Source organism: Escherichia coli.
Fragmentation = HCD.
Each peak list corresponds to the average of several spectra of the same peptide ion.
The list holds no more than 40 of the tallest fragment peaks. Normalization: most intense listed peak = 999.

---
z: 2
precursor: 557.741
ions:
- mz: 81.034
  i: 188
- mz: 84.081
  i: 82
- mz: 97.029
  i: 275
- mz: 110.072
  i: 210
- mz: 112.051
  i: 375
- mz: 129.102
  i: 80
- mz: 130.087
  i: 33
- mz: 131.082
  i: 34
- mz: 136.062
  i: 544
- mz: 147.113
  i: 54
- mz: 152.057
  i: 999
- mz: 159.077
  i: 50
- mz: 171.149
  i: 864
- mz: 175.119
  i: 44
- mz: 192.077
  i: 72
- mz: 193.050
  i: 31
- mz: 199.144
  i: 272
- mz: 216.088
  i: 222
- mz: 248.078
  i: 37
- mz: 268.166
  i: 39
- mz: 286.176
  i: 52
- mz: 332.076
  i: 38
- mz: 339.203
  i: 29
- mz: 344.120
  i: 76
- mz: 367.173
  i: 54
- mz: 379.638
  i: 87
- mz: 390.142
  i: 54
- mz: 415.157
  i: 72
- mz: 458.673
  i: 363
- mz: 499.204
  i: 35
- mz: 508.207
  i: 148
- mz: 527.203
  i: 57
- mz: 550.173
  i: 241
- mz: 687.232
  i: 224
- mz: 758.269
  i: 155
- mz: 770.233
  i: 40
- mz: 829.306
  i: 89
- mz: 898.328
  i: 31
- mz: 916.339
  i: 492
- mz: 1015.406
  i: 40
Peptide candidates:
1. VVSAAHC[+57.0215]Y[+79.9663]K | 0.99
Molecular formula: C45H72N13O16PS
Calculated mass: 1113.4678 Da
Backbone bonds with an ion: 8 of 8
Order taken from the database: none
Labelled peaks: 171.149 = a2 | 916.339 = y7 | 458.673 = y7^2 | 199.144 = b2 | 550.173 = y3 | 687.232 = y4 | 110.072 = imm H | 758.269 = y5 | 508.207 = y8^2 | 829.306 = y6 | 379.638 = y5^2 | 84.081 = imm K-NH3 | 129.102 = y1-H2O | 344.120 = y4^2 | 415.157 = y6^2 | 390.142 = y2 | 147.113 = y1 | 367.173 = int. SAAH | 286.176 = b3 | 159.077 = int. SA | 1015.406 = y8 | 268.166 = b3-H2O | 499.204 = y8-H2O^2 | 131.082 = int. SA-CO | 130.087 = y1-NH3 | 898.328 = y7-H2O | 339.203 = b4-H2O